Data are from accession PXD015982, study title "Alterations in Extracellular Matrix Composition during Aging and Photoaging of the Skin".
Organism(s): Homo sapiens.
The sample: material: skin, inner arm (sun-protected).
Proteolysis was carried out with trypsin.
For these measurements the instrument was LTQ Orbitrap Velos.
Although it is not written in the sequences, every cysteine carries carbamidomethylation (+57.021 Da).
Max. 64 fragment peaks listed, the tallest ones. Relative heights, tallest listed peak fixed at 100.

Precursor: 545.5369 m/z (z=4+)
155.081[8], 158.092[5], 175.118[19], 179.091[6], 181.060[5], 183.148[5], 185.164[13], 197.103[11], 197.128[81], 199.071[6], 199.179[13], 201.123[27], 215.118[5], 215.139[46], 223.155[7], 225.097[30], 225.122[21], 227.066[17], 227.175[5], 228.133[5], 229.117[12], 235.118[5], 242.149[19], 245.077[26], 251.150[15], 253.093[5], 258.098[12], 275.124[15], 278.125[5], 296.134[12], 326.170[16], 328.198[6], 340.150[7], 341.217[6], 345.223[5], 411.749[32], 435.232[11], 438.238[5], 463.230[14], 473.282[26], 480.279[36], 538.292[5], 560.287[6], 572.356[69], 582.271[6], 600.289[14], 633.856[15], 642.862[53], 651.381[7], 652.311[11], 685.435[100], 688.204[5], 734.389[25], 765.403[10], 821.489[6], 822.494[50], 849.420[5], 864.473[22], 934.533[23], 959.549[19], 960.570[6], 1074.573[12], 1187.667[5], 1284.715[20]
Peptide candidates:
- ELEDLASHPLDHHLVQLGR [almost certain]
Mods: none | Chemical formula: C95H151N29O30 | Share of listed intensity explained: 73% | Cleavages seen: 11 of 18 | Precursor neutral mass: 2178.118 Da
Ion assignments:
155.081[8] <unknown>, 158.092[5] <y1-NH3>, 175.118[19] <y1>, 179.091[6] <unknown>, 181.060[5] <unknown>, 183.148[5] <unknown>, 185.164[13] <unknown>, 197.103[11] <int(SH-CO)>, 197.128[81] <unknown>, 199.071[6] <unknown>, 199.179[13] <unknown>, 201.123[27] <int(DL-CO)>, 215.118[5] <y2-NH3>, 215.139[46] <a2>, 223.155[7] <int(HL-CO)>, 225.097[30] <int(SH)>, 225.122[21] <b2-H2O>, 227.066[17] <int(ED-H2O)>, 227.175[5] <unknown>, 228.133[5] <int(VQ)>, 229.117[12] <int(DL)>, 235.118[5] <int(HP)>, 242.149[19] <int(QL)>, 245.077[26] <int(ED)>, 251.150[15] <int(HL)>, 253.093[5] <int(DH)>, 258.098[12] <unknown>, 275.124[15] <int(HH)>, 278.125[5] <int(ASH-H2O)>, 296.134[12] <int(ASH)>, 326.170[16] <int(PLD)>, 328.198[6] <y3-NH3>, 340.150[7] <unknown>, 341.217[6] <int(LVQ)>, 345.223[5] <y3>, 411.749[32] <y7++>, 435.232[11] <int(SHPL)>, 438.238[5] <unknown>, 463.230[14] <int(HPLD)>, 473.282[26] <y4>, 480.279[36] <y8++>, 538.292[5] <unknown>, 560.287[6] <unknown>, 572.356[69] <y5>, 582.271[6] <b5-H2O>, 600.289[14] <b5>, 633.856[15] <y11-H2O++>, 642.862[53] <y11++>, 651.381[7] <unknown>, 652.311[11] <unknown>, 685.435[100] <y6>, 688.204[5] <unknown>, 734.389[25] <unknown>, 765.403[10] <unknown>, 821.489[6] <unknown>, 822.494[50] <y7>, 849.420[5] <unknown>, 864.473[22] <unknown>, 934.533[23] <unknown>, 959.549[19] <y8>, 960.570[6] <unknown>, 1074.573[12] <y9>, 1187.667[5] <y10>, 1284.715[20] <y11>